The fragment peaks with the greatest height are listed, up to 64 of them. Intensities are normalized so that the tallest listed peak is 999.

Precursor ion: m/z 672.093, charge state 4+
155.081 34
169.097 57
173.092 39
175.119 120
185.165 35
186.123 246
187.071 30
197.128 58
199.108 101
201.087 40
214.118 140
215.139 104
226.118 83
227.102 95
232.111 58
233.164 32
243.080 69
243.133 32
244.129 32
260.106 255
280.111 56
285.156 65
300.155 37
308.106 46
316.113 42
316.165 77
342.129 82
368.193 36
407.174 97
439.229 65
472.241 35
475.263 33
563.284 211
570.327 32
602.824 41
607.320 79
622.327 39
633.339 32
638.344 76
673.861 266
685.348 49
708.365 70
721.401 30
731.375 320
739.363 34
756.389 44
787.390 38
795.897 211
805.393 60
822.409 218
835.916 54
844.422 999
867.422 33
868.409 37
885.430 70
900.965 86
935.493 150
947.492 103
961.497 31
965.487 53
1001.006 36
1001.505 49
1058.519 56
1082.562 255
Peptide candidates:
1) NVATALDAELPEDAATRPEVFGVGSR (99%)
Modified residues: none
Chemical formula: C115H185N33O41
Monoisotopic mass: 2684.3406 Da
Explained intensity: 71%
Bonds covered: 17 of 25
Protein match: Cytochrome c domain-containing protein (SPOA0039, Q5LLJ8)
Organism: Ruegeria pomeroyi
Order not shown by the fragments: N1-V2, T4-L6, T16-R17, P18-E19, G22-S25
Identified fragments:
ion	m/z
internal AT-H2O	155.08
internal AT	173.09
y1+	175.12
a2+	186.12
internal DA	187.07
internal PE-CO	199.11
internal AE	201.09
b2+	214.12
internal EL-CO	215.14
internal ATA-H2O	226.12
internal PE	227.10
internal EL	243.13
internal ATA	244.13
b3+	285.16
internal ALD	300.16
internal DAE	316.11
internal PED	342.13
b4-H2O+	368.19
b5-H2O+	439.23
y5+	475.26
y16+++	563.28
b6+	570.33
y11++	602.82
y6+	622.33
y12++	638.34
y13++	673.86
b7+	685.35
y7+	721.40
y14++	731.38
b8-NH3+	739.36
b8+	756.39
y15-NH3++	787.39
y15++	795.90
y16-NH3++	835.92
y16++	844.42
b9-H2O+	867.42
b9-NH3+	868.41
b9+	885.43
y17++	900.97
y9+	947.49
y18++	965.49
y19++	1001.01
y19++ M+1	1001.51
y20++	1058.52

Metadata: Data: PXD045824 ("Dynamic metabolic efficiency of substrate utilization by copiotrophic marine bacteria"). Species listed for the study: Alteromonas macleodii and Ruegeria pomeroyi DSS-3. Sample conditions: strain: DSS-3; material: cells; medium: glucose + acetate. Proteolytic enzyme: trypsin. Instrument = Orbitrap Fusion.